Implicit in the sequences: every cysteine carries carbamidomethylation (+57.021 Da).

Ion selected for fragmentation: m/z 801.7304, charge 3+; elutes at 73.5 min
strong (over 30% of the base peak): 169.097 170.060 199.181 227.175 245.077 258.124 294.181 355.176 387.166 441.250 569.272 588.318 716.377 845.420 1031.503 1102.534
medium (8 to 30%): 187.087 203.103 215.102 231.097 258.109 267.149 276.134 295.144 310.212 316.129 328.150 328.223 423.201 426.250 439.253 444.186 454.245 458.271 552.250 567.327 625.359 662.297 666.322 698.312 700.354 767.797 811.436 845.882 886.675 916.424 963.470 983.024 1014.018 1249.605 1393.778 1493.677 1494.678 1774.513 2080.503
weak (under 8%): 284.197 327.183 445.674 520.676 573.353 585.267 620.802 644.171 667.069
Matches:
1. LITEPAWVDEFAWEQFFFK (prob. 99%)
Mods: none | Calculated mass: 2402.1623 Da | Source protein: Uncharacterized protein (Cthe_1837, A3DGH9) | Protein positions: 137-155
Interpreted peaks:
294.181: y2
441.250: y3
588.318: y4
716.377: y5
845.420: y6
1031.503: y7
1102.534: y8
1249.605: y9
1493.677: y11
227.175: b2
328.223: b3
625.359: b6
811.436: b7
916.424: y14-H2O^2
310.212: b3-H2O
439.253: b4-H2O
199.181: a2
169.097: internal PA
203.103: internal TE-CO
215.102: internal VD
231.097: internal TE
245.077: internal DE
258.109: internal EQ
258.124: internal AW
267.149: internal FF-CO
276.134: internal QF
295.144: internal FF
316.129: internal WE
328.150: internal TEP
355.176: internal PAW
387.166: internal AWE
423.201: internal QFF
444.186: internal WEQ
454.245: internal PAWV
552.250: internal EQFF
569.272: internal PAWVD
698.312: internal PAWVDE
1494.678: y11 isotope

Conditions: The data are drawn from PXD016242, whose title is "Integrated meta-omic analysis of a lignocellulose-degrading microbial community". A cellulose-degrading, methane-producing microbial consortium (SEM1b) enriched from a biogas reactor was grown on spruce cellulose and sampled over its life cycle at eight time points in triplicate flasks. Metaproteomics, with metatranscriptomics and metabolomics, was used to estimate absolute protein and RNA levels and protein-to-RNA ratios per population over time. Recorded for this sample: organism: SEM1b microbial consortium (Ruminiclostridium thermocellum, Coprothermobacter proteolyticus, Methanothermobacter thermautotrophicus and others); material: cells from culture; medium: spruce cellulose medium; time: 13 h. Proteolytic enzyme: trypsin. MS2 spectra: HCD, acquired on Q Exactive.